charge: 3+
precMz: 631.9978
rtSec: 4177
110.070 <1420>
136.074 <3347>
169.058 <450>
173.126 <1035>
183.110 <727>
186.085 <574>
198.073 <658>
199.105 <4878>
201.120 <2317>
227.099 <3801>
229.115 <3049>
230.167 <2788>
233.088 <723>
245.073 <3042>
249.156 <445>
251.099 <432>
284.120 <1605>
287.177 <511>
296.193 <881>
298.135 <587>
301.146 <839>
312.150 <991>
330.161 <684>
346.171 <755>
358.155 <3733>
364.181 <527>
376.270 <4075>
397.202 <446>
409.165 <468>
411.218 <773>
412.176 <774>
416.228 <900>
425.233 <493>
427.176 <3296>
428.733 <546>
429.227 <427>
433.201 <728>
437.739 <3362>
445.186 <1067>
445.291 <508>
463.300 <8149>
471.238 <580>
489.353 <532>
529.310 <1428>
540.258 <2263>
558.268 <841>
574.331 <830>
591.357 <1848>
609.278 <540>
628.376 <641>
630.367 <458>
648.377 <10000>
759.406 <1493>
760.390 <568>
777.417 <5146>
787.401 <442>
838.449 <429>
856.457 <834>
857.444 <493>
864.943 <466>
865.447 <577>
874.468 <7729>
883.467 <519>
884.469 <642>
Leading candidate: IDELSLYSVPEGQSK[+229.1629], secure, 99%
Molecular formula: C81[13C]4H137N18[15N]O29; Calculated mass: 1892.9934 Da; Precursor mass error: -11.5 ppm; Share of listed intensity explained: 80%; Bonds covered: 10 of 14; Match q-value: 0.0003; Protein: MICOS complex subunit Mic26 (Apoo, Q9DCZ4); Protein's organism: Mus musculus
Annotated peaks: y4 = 648.377 | y2 = 463.300 | y6 = 874.468 | y5 = 777.417 | int. PE-CO = 199.105 | y1 = 376.270 | int. PE = 227.099 | b3 = 358.155 | y6++ = 437.739 | Y immonium = 136.074 | b2 = 229.115 | int. DE = 245.073 | tag ion = 230.167 | a2 = 201.120 | b5-H2O = 540.258 | y3 = 591.357 | int. PEG = 284.120 | y5-H2O = 759.406 | int. DELS = 445.186 | b5 = 558.268 | y6-H2O = 856.457 | y3-NH3 = 574.331 | int. PEGQ = 412.176 | int. SLY-H2O = 346.171 | int. YS-H2O = 233.088 | a3 = 330.161 | b4 = 471.238 | int. GQ = 186.085 | y5-NH3 = 760.390 | y6-H2O++ = 428.733 | int. SLY = 364.181 | y3-H2O++ = 287.177 | y2-H2O = 445.291 | y6-NH3 = 857.444 | y4-H2O = 630.367 | int. YS = 251.099 | y6-NH3++ = 429.227

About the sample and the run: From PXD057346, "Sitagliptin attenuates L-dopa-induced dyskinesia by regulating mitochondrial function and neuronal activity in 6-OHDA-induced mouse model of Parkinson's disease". Organism of origin: Mus musculus. The sample: run type: fraction series; material: striatum; mixed conditions: vehicle + L-dopa and sitagliptin + L-dopa; fraction: fraction 05. The sample was digested using trypsin. Spectra were recorded on Orbitrap Exploris 240 using HCD fragmentation.